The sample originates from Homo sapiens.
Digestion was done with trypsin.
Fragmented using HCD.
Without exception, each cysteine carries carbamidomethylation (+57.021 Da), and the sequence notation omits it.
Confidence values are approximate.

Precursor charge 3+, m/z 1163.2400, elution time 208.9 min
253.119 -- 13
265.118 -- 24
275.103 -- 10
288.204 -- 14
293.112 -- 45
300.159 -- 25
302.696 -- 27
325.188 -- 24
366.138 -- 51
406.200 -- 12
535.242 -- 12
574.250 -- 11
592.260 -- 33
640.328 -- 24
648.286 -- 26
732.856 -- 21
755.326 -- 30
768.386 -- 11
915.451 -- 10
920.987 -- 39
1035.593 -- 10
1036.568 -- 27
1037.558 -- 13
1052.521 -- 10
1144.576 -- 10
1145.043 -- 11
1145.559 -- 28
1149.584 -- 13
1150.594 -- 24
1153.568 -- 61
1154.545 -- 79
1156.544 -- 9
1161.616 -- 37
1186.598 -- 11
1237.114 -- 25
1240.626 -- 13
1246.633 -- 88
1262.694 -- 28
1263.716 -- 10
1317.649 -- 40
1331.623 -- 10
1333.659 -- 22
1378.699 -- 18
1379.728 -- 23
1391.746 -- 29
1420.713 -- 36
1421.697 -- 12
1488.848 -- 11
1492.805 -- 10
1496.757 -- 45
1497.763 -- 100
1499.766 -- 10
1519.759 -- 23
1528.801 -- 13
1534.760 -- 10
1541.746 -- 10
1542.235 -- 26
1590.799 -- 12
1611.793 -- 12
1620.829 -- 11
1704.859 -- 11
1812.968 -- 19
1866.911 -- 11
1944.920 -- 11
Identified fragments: 265.118 (a2), 275.103 (b2-18), 288.204 (y2), 293.112 (b2), 406.200 (b3), 535.242 (b4), 574.250 (b5-18), 592.260 (b5), 755.326 (b6), 1052.521 (y9), 1149.584 (y10), 1246.633 (y11), 1317.649 (y25^2), 1333.659 (y12), 1420.713 (y13), 1519.759 (y14), 1541.746 (y29^2), 1542.235 (y29^2+i), 1590.799 (y15), 1866.911 (y17)
Rank 1: (ac)-SYIEGYVPSQADVAVFEAVSSPPPADLCHALR
Match confidence: 0.90
Other contenders: none found
Modifications: acetylation on the N-terminus
Elemental formula: C156H235N39O50S
Bonds covered: 15 of 31
Protein match: Elongation factor 1-beta (EEF1B2, P24534)
Protein positions: 23-54
Taxon: Homo sapiens